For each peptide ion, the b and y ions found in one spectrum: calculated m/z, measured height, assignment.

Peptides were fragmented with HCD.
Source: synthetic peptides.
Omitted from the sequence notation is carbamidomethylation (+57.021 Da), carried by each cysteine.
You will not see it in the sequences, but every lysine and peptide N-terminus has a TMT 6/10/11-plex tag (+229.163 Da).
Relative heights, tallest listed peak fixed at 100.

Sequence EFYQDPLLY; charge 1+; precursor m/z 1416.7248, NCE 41
295.1652	2	y2+
359.2128	100	b1+
505.3021	3	y4+
506.2812	54	b2+
669.3445	21	b3+
797.4031	8	b4+
912.4301	20	b5+

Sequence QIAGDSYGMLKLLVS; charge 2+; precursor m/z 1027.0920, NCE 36
205.1183	1	y2+
358.2288	100	b1+
471.3128	60	b2+
542.3500	30	b3+
599.3714	8	b4+
714.3984	51	b5+
788.5443	13	y5+
801.4304	12	b6+
811.9525	76	b11++
868.4945	57	b12++
901.6284	6	y6+
925.0365	48	b13++
964.4937	5	b7+
974.5707	20	b14++
1021.5152	9	b8+
1032.6688	2	y7+
1089.6903	6	y8+
1152.5557	13	b9+
1252.7537	2	y9+
1265.6398	12	b10+
1339.7856	6	y10+
1511.8341	2	y12+
1582.8712	2	y13+
1695.9552	2	y14+

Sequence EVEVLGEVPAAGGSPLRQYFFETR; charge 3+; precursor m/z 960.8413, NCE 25
175.1190	18	y1+
276.1666	100	y2+
359.2128	33	b1+
458.2812	24	b2+
587.3238	29	b3+
686.3922	31	b4+
699.3461	2	y5+
722.3726	2	y11++
799.4763	31	b5+
856.4977	10	b6+
898.9576	12	y16++
948.4918	18	y17++
985.5403	39	b7+
990.4680	4	y7+
1041.5238	18	y19++
1084.6088	27	b8+
1098.0658	10	y20++
1147.6000	8	y21++
1212.1213	8	y22++
1261.6555	6	y23++
1303.1786	6	b22++
1353.7025	4	b23++

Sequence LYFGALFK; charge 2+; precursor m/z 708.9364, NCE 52
343.2543	100	b1+
376.2757	25	y1+
506.3176	36	b2+
523.3442	14	y2+
636.4282	3	y3+
653.3860	12	b3+
707.4653	1	y4+
710.4075	23	b4+
764.4868	2	y5+
781.4446	6	b5+
911.5552	1	y6+

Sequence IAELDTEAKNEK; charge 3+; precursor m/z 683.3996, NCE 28
343.2543	35	b1+
376.2757	18	y1+
414.2914	11	b2+
488.8132	5	y4++
505.3183	3	y2+
524.3318	45	y5++
543.3340	12	b3+
588.8531	5	y6++
619.3613	9	y3+
639.3769	100	y7++
656.4180	4	b4+
696.8904	7	y8++
715.4188	8	b9++
753.4324	10	y9++
771.4450	23	b5+
772.4402	10	b10++
817.9537	6	y10++
836.9615	6	b11++
853.4723	23	y11++
1001.5353	4	b7+

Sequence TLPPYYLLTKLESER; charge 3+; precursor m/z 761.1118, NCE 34
175.1190	59	y1+
304.1616	3	y2+
331.2179	53	b1+
391.1936	34	y3+
444.3019	100	b2+
495.7927	5	y6++
520.2361	7	y4+
541.3547	4	b3+
546.3165	9	y7++
602.8586	8	y8++
659.4006	8	y9++
740.9323	8	y10++
801.4708	23	b5+
822.4639	3	y11++
825.0076	22	b10++
870.9903	16	y12++
881.5496	5	b11++
919.5167	83	y13++
946.0709	14	b12++
964.5341	10	b6+
976.0587	12	y14++
990.5781	5	y6+
1054.1082	13	b14++
1077.6182	5	b7+
1091.6259	8	y7+
1204.7098	6	y8+

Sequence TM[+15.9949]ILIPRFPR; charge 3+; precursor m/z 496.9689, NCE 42
175.1190	100	y1+
272.1717	44	y2+
331.2179	56	b1+
336.7007	67	y5++
393.2427	26	y6++
419.2401	67	y3+
449.7847	22	y7++
478.2533	81	b2+
506.3268	37	y8++
535.8333	41	b7++
575.3412	7	y4+
591.3373	70	b3+
672.3940	89	y5+
704.4214	22	b4+
785.4781	22	y6+
898.5621	19	y7+

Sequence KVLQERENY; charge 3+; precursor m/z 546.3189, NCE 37
182.0812	48	y1+
294.2177	64	b1++
296.1241	12	y2+
343.7519	76	b2++
400.2939	100	b3++
464.3232	72	b4++
528.8445	96	b5++
581.2678	32	y4+
587.4281	12	b1+
671.4164	8	b7++
686.4965	4	b2+
710.3104	16	y5+
728.4378	4	b8++
799.5806	8	b3+
838.3690	36	y6+
951.4531	40	y7+
1050.5215	40	y8+

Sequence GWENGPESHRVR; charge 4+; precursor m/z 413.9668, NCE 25
175.1190	12	y1+
274.1874	2	y2+
284.1773	4	y4++
287.1917	13	b1+
294.1631	24	y7+++
313.1703	14	y8+++
327.6934	25	y5++
351.1846	2	y9+++
392.2146	31	y6++
440.7410	91	y7++
469.2518	100	y8++
473.2710	77	b2+
526.2732	90	y9++
590.7945	3	y10++
602.3136	47	b3+
654.3794	1	y5+
716.3565	7	b4+
773.3780	4	b5+